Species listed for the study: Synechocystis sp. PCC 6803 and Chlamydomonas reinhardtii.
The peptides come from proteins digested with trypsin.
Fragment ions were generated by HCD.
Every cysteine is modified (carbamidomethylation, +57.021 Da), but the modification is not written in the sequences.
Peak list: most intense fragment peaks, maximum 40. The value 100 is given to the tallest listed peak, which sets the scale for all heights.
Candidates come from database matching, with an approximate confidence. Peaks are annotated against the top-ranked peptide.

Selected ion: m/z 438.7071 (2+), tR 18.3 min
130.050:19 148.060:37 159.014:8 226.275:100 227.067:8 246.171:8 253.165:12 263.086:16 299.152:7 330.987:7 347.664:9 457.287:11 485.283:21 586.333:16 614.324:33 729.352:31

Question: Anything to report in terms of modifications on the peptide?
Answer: Nope.

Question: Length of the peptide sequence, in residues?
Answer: It contains 7 residues.

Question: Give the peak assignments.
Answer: 148.060 = y1 +E, 263.086 = y2 +D, 485.283 = b4, 614.324 = b5 +E, 729.352 = b6 +D, 130.050 = y1-18, 253.165 = b2-17, 299.152 = b5-17(2+), 457.287 = a4, 586.333 = a5

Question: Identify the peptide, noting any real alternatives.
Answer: LRSQEDE
Confidence in the match: secure

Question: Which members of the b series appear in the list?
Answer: b4, b5 and b6.